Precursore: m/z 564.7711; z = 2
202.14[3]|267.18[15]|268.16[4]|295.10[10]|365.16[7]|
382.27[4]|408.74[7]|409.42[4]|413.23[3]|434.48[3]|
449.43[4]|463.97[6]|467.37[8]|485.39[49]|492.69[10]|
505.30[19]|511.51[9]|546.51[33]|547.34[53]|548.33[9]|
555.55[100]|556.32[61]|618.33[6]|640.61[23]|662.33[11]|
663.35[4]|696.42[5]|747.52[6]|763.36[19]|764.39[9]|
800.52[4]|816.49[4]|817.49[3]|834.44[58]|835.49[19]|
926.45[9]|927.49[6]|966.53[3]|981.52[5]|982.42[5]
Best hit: [Delta:H(2)C(2)]-HMATVSEEAK
Estimated confidence: 0.35
Runners-up: FFSEQQQSK, probability 0.25; none of these, probability 0.40
Another sequence also explains some of the peaks.
Observed mass: 1127.528 Da
Peak assignments under the best match: 555.55 -> precursor-H2O^2+, 834.44 -> y8, 763.36 -> y7, 835.49 -> y8 isotope, 267.18 -> a2, 662.33 -> y6, 295.10 -> b2, 764.39 -> y7 isotope, 467.37 -> b4, 408.74 -> y8-H2O^2+, 982.42 -> b9, 663.35 -> y6 isotope, 382.27 -> y7^2+, 816.49 -> y8-H2O

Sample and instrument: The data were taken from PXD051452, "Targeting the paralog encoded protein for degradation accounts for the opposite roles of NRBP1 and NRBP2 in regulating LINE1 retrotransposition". Source organism: Homo sapiens. Conditions of this sample: strain: MCF-7; material: cells; extract: immunoprecipitate, in-gel trypsin digest. The peptides come from proteins digested with trypsin. Fragment tolerance: 0.5 m/z.